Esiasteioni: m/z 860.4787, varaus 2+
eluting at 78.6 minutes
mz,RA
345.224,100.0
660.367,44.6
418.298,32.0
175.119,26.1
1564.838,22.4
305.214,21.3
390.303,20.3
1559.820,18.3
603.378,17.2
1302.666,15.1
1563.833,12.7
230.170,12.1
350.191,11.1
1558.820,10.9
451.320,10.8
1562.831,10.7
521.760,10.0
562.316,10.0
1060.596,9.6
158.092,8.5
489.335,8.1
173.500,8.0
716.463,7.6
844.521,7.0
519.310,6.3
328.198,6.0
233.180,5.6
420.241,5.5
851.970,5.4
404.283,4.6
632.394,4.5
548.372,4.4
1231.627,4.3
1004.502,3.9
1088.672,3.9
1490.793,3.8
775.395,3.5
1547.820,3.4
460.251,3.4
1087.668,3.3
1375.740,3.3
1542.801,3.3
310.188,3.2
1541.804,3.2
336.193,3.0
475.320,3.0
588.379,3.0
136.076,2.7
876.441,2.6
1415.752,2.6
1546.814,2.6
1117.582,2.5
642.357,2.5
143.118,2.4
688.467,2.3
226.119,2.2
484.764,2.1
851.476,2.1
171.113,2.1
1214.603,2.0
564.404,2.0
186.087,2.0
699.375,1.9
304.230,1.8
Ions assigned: 143.12 int(GL-CO), 158.09 y1-NH3+, 171.11 int(GL), 175.12 y1+, 186.09 int(AN), 305.21 cleaved tag, 328.20 y3-NH3+, 345.22 y3+, 390.30 a1+, 418.30 b1+, 460.25 y4+, 489.34 b2+, 603.38 b3+, 642.36 y6-H2O+, 660.37 y6+, 688.47 a4+, 716.46 b4+, 775.40 y7+, 844.52 b5+, 851.48 precursor-H2O++, 851.97 precursor-NH3++, 876.44 y8+, 1004.50 y9+, 1060.60 b7+, 1117.58 y10+, 1214.60 y11-NH3+, 1231.63 y11+, 1302.67 y12+, 1375.74 b10+
Hits:
1) (+304.21)-IANLQTDLSDGLR, 99%
Modifications: a TMTpro tag on the N-terminus
Chemical formula: C67[13C]7H127N19[15N]2O25
Monoisotopic mass: 1718.9488 Da
Intensity explained: 63%
Bond coverage: 10 of 12
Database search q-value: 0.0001
Protein: Filamin A (Flna, A0A8I5ZV49)
Neutral mass: 1718.943 Da

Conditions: Sample species: Rattus norvegicus. Experimental condition: material: whole brain. Enzymatic digestion was performed using trypsin. The instrument in this experiment was Orbitrap Fusion; ions were fragmented by HCD.